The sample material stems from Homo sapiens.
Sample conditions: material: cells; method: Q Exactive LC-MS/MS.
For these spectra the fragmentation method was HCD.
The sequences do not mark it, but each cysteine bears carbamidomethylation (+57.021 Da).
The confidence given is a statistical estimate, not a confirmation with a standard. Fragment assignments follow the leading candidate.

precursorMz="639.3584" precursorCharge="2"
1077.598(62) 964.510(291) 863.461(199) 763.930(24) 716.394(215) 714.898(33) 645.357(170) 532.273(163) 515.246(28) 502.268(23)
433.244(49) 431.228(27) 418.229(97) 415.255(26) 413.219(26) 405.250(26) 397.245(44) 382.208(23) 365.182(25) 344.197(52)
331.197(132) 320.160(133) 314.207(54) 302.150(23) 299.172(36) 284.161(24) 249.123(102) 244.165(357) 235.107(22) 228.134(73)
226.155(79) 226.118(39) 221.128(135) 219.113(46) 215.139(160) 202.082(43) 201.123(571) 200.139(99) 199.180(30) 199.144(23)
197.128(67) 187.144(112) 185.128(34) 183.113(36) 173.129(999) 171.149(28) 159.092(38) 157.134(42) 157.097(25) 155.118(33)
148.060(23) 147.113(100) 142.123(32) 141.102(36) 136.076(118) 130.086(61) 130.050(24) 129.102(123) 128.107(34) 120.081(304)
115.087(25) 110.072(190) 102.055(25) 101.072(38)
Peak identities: 120.081 = immonium F, 129.102 = y1-H2O, 130.086 = y1-NH3, 147.113 = y1, 157.134 = internal AI-CO, 173.129 = a2, 183.113 = b2-H2O, 185.128 = internal AI, 187.144 = internal IT-CO, 197.128 = internal IT-H2O, 200.139 = internal IN-CO, 201.123 = b2, 202.082 = internal NS, 215.139 = internal IT, 219.113 = internal FA, 221.128 = internal TF-CO, 226.155 = y2-H2O, 228.134 = internal IN, 244.165 = y2, 249.123 = internal TF, 299.172 = internal AIN, 302.150 = internal TFA-H2O, 314.207 = b3, 320.160 = internal TFA, 331.197 = y3, 397.245 = b4-H2O, 415.255 = b4, 418.229 = y4, 433.244 = internal ITFA, 515.246 = y5-NH3, 532.273 = y5, 645.357 = y6, 716.394 = y7, 863.461 = y8, 964.510 = y9, 1077.598 = y10
Ranking:
  SLITFAINSSPK - 0.99
Chemical formula: C58H96N14O18 | Calculated monoisotopic mass: 1276.7027 Da | Mass error: -0.4 ppm | Share of listed intensity explained: 83% | Bond coverage: 10 of 11 | Species: Homo sapiens | Measured neutral mass: 1276.702 Da | Order not fixed by the main ion series: S1-L2